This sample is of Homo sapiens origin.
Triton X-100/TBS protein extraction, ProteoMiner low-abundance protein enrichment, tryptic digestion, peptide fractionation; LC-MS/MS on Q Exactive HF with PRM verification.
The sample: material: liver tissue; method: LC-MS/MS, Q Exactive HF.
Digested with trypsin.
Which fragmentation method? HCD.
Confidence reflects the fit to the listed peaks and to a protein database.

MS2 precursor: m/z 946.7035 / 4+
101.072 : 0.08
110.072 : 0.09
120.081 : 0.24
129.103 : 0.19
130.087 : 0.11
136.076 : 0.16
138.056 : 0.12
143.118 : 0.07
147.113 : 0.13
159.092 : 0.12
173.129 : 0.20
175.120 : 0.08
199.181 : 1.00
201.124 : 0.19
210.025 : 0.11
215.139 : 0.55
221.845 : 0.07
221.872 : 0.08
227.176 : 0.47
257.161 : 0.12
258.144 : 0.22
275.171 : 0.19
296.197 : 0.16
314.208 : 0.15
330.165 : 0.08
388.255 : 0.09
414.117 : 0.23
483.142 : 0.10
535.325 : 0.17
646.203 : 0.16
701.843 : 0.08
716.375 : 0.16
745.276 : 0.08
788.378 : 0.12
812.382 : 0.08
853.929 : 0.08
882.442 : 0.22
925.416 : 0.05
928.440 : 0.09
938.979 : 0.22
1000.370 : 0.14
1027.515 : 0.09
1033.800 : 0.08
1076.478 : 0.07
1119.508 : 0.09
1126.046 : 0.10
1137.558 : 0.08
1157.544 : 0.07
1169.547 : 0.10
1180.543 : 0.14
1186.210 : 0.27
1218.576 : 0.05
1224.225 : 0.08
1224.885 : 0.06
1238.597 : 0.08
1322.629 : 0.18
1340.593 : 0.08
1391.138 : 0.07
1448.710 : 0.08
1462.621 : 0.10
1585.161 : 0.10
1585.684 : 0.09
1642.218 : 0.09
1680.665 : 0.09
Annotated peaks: y1 at 147.113 | y2 at 275.171 | y3 at 388.255 | y4 at 535.325 | y14²⁺ at 853.929 | y15²⁺ at 882.442 | y16²⁺ at 938.979 | y24²⁺ at 1322.629 | y25²⁺ at 1391.138 | y29³⁺ at 1076.478 | y30³⁺ at 1119.508 | y32³⁺ at 1186.210 | b2 at 227.176 | b3 at 314.208 | y1-H2O at 129.103 | y1-NH3 at 130.087 | y2-H2O at 257.161 | y2-NH3 at 258.144 | b3-H2O at 296.197 | b23-H2O²⁺ at 1180.543 | a2 at 199.181 | LS-CO internal at 173.129 | LS internal at 201.124 | SLE internal at 330.165 | imm Q at 101.072 | imm H at 110.072 | imm F at 120.081 | imm Y at 136.076
Best match: ILSLEETESHGSYSSGNDIGPFGERDDQQVFIQK isolated at M+1 - highly likely, 85%; else something else - less likely, 15%
Modifications: none | Elemental formula: C163H248N44O60 | Source protein: BTB/POZ domain-containing protein KCTD3 (KCTD3, Q9Y597) | Location: 470-503 | Species: Homo sapiens | Order taken from the database: E6-S9, G11-D18, P21-V30